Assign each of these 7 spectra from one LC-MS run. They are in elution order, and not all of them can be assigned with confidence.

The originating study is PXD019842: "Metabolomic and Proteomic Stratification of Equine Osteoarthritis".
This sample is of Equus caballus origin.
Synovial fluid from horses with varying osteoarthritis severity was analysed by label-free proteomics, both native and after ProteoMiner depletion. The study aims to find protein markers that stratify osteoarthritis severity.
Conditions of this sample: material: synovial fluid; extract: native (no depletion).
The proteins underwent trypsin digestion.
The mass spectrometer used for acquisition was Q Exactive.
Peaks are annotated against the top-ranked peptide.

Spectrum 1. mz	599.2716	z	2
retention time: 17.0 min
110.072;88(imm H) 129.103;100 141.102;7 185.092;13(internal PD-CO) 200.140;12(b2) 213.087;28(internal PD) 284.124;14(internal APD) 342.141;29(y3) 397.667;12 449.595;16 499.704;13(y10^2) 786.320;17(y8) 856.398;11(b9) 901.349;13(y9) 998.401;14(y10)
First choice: KAPDAGGC(cam)VHAD 90%
Modified residues: carbamidomethylation on C8; Calculated monoisotopic mass: 1196.5244 Da; Precursor error: +3.5 ppm; Matched intensity: 65%; Observed mass: 1196.529 Da

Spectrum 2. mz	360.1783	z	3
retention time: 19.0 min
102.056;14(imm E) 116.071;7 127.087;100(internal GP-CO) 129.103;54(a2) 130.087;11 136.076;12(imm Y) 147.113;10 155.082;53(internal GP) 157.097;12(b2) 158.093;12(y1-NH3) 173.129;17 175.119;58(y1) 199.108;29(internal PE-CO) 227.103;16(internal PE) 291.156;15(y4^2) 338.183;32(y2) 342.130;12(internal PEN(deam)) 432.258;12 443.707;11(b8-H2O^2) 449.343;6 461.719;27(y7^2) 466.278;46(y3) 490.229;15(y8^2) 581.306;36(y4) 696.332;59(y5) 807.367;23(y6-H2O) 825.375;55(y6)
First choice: VGPEN(deam)DKYR 99%
Modified residues: deamidation on N5; Calculated monoisotopic mass: 1077.5091 Da; Precursor error: +3.7 ppm; Matched intensity: 92%; Observed mass: 1077.513 Da

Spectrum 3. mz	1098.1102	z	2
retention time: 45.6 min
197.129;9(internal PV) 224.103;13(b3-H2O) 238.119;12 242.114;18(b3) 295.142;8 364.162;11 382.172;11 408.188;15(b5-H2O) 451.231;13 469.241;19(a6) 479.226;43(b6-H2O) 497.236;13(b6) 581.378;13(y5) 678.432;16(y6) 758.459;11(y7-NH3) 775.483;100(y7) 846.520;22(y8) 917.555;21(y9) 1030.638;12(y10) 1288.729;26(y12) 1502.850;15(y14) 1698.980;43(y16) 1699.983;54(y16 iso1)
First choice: PSGPSAPVTIEELAAPPPPVLR 90%
Modified residues: none; Calculated monoisotopic mass: 2194.1998 Da; Precursor error: +2.8 ppm; Matched intensity: 89%; Observed mass: 2194.206 Da

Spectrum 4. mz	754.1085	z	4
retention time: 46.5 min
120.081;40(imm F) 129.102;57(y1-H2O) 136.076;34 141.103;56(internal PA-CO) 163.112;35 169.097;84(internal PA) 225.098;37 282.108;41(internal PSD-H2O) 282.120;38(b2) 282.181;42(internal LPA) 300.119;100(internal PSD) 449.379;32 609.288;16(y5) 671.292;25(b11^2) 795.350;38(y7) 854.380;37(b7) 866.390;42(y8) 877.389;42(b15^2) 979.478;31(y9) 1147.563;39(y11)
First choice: SH(cam)C(cam)IAEVKEDDLPSDLPALAADFAEDK 25% or SHC(cam)IAE(cam)VKEDDLPSDLPALAADFAEDK 5% or none of these 70%
The doubt is over which residue is modified.
Observed mass: 3012.405 Da

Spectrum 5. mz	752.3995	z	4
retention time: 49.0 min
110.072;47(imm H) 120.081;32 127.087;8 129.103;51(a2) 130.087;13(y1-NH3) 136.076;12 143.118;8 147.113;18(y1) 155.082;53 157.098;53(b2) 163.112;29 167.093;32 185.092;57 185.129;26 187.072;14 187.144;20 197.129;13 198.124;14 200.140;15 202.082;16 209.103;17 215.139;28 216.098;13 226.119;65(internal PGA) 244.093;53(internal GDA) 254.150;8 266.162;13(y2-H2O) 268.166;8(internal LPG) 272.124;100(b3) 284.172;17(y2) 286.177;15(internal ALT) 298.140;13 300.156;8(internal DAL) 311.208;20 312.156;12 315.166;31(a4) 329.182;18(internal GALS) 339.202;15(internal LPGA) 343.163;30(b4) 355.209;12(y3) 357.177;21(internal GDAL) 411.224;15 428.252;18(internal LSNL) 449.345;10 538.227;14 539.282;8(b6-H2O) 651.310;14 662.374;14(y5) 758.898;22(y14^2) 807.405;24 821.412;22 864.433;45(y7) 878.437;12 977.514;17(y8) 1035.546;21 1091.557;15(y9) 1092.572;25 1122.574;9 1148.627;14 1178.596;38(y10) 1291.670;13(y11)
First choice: VGDALTLAVGHLDDLPGALSNLSDLH(cam)AHK 40% or none of these 60%
Observed mass: 3005.569 Da

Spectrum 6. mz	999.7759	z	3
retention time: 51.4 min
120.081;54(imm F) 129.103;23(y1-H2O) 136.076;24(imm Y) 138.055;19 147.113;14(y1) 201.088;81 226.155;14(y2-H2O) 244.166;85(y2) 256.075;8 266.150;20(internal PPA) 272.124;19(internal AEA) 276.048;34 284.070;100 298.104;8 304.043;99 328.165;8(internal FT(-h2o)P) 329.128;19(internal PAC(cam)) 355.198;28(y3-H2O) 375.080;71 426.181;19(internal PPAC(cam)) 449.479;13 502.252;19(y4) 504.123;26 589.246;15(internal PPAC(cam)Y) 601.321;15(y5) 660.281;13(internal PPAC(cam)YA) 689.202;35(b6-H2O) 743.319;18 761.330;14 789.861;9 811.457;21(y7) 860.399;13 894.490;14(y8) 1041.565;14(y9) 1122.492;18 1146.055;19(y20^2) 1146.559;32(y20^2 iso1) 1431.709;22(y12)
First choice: C(cam)C(cam)AEADPPAC(cam)YATVFDQFT(-h2o)PLVEEPK 40% or none of these 60%
Observed mass: 2996.306 Da

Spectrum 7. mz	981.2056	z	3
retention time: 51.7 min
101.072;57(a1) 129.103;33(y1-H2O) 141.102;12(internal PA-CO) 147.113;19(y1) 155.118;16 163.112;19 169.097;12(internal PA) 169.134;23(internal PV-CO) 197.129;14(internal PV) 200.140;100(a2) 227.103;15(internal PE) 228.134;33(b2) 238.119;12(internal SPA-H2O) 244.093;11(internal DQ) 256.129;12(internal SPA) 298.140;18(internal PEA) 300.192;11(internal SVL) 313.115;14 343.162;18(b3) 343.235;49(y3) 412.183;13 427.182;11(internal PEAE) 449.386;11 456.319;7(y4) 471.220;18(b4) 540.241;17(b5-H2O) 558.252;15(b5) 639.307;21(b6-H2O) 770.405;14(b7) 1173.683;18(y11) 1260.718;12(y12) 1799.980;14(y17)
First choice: (cam)-AVDQSVLLMKPEAELSPASVYSLLPVK 40% or none of these 60%
Observed mass: 2940.595 Da